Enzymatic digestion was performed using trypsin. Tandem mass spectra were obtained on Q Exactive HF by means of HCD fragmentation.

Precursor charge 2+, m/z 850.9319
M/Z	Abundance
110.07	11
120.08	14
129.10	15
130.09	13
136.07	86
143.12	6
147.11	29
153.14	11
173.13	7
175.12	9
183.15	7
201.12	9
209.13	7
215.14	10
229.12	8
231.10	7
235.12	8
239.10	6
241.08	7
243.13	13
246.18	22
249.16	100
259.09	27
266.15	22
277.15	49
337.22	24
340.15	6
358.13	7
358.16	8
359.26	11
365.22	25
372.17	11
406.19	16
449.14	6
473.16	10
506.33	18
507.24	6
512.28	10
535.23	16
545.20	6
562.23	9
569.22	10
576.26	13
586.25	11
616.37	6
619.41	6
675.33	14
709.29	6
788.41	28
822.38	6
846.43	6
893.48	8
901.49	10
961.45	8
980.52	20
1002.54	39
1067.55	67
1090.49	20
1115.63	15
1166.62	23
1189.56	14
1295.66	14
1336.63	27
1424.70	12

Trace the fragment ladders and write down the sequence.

Precursor m/z = 850.9319, charge = 2+, neutral mass = 1699.849 Da.

We read the y series from the C-terminus, starting from water plus a proton (19.018):
y1 147.11: +128.09 = K
y2 246.18: +99.07 = V
y3 359.26: +113.08 = L/I
y4 506.33: +147.07 = F
y5 619.41: +113.08 = L/I
y7 893.48: +274.07 = a gap that fits C(+57.02) + N (order open)
y8 980.52: +87.04 = S
y9 1067.55: +87.03 = S
y10 1166.62: +99.07 = V
y11 1295.66: +129.04 = E
y12 1424.70: +129.04 = E
The whole peptide (MH+) lies 276.16 above the last y ion, matching a gap that fits L/I + Y (order open)

b-ion series, N-terminus onward, starting at 1.007 (a proton):
b2 277.15: +276.14 = a gap that fits L/I + Y (order open)
b3 406.19: +129.04 = E
b4 535.23: +129.04 = E

Combined: <gap 276.14>EEVSS<gap 274.07>LFLVK. These steps give only the mass of each gap. Mass does not tell L from I, so L stands for either.

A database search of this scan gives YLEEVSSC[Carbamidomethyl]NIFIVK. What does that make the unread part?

276.14 = YL (calculated 276.147)
274.07 = C[Carbamidomethyl]N (calculated 274.074)
Whole peptide: calculated 1699.849 Da, measured 1699.849.

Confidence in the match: 0.99
Fragment annotation:
ion	m/z
imm(F)	120.08
y(1)-H2O	129.10
y(1)-NH3	130.09
imm(Y)	136.07
y(1)	147.11
int(EV-CO)	201.12
int(LE-CO)	215.14
int(EV)	229.12
int(EE-CO)	231.10
int(EE-H2O)	241.08
int(LE)	243.13
y(2)	246.18
a(2)	249.16
int(EE)	259.09
b(2)	277.15
int(EEV-H2O)	340.15
int(EEV)	358.16
y(3)	359.26
int(LEE)	372.17
b(3)	406.19
int(SSC[Carbamidomethyl]N)	449.14
y(4)	506.33
a(4)	507.24
b(4)	535.23
y(5)	619.41
y(7)	893.48
y(8)	980.52
y(9)	1067.55
y(10)	1166.62
y(11)	1295.66
y(12)	1424.70